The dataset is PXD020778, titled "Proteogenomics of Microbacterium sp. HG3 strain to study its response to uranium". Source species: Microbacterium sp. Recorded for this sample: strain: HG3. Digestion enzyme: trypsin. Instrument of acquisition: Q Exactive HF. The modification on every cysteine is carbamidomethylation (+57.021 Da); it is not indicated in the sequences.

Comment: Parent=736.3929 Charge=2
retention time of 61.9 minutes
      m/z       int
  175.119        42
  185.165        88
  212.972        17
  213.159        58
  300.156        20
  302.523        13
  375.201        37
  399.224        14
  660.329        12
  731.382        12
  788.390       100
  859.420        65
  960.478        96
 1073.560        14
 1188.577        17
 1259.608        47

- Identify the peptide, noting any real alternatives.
  VLADLTAGAVADAER
Confidence: secure

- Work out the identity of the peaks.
  y8 788.390
y10 960.478
a2 185.165
y9 859.420
b2 213.159
y13 1259.608
y1 175.119
y3 375.201
internal-LAD 300.156
y12 1188.577
b4 399.224
y11 1073.560
y7 731.382
y6 660.329

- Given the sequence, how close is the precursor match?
  Calculated m/z: 736.3912; error: +2.3 ppm.

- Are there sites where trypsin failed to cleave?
  Count: 0.

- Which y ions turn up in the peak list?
  y1, y3, y6, y7, y8, y9, y10, y11, y12 and y13.